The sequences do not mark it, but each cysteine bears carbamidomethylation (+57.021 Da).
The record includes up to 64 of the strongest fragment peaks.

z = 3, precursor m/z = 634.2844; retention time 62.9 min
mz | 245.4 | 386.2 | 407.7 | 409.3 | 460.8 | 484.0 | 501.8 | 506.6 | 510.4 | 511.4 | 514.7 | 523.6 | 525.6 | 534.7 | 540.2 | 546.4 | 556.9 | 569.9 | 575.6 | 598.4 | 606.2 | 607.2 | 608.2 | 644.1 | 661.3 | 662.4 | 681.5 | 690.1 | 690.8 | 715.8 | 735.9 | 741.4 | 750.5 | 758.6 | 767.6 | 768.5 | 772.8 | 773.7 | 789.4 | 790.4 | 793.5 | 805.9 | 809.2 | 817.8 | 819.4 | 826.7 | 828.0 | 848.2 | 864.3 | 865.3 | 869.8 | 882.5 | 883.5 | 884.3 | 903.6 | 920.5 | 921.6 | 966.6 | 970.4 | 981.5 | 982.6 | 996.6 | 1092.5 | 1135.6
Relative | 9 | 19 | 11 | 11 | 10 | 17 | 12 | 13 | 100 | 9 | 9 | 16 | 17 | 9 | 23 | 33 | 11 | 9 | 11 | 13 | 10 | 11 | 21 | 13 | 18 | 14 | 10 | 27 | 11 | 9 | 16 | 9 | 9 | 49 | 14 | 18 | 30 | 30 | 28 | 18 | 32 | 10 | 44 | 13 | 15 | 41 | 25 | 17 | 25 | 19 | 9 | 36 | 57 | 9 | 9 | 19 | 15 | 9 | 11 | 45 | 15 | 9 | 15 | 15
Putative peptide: (+27.99)-QQTHMLDVMQDHFSR [medium, 80%] / another sequence or form [very low, 20%]
Precursor neutral mass: 1899.831 Da
Peak annotations:
mz,ion
386.2,b3
409.3,y3
460.8,y7 2+
510.4,y8 2+
546.4,y4
556.9,b9 2+
661.3,y5
690.1,y11 2+
758.6,y12 2+
789.4,y6
790.4,y6 iso1
809.2,y13 2+
882.5,b7
920.5,y7
981.5,b8
982.6,b8 iso1

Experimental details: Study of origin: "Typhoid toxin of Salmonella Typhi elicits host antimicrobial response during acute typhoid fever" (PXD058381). Origin (species): Homo sapiens. Conditions of this sample: material: blood plasma, immunodepleted of 14 abundant proteins. Protein digestion was performed with trypsin. Instrument used: LTQ Orbitrap Elite. Fragmentation used: CID. MS2 resolution: low (0.5 m/z tolerance).